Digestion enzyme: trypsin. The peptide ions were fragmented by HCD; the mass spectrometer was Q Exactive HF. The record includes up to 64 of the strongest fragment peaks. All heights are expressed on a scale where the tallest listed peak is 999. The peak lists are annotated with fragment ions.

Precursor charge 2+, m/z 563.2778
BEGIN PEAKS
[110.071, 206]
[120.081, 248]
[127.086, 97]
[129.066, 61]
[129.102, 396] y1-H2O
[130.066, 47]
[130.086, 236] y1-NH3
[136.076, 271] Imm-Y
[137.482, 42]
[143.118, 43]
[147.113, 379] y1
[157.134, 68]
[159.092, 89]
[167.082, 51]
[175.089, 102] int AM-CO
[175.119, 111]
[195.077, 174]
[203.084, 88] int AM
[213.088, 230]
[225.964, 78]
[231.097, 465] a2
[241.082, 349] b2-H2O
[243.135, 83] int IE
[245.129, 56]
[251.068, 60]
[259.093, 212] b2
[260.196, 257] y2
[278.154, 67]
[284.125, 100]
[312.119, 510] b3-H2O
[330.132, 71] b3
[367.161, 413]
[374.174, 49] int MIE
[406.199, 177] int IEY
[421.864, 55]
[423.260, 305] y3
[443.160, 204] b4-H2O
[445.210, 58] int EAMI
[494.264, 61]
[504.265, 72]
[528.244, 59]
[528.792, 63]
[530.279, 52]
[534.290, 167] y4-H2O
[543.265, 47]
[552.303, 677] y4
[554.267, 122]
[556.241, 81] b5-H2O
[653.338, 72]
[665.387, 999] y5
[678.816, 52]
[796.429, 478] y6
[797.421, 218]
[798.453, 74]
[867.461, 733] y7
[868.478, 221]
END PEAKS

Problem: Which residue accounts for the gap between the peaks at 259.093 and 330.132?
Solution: Measured gap 71.039 versus residue mass 71.037: a match to alanine (A).

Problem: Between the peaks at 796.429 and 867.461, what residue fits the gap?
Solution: The spacing of 71.032 matches alanine (A), whose residue mass is 71.037.

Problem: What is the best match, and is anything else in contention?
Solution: EEAMIEYLK
Confidence: 0.99

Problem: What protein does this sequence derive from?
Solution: Ezrin a (ezra, A0A8D3BPD3), residues 272 to 280; it is shared, with other genes numbering 1.

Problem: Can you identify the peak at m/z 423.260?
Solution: Identity of m/z 423.260: y3 - the last 3 residues (YLK), charge 1+.

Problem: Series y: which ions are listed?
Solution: y1, y2, y3, y4, y5, y6 and y7.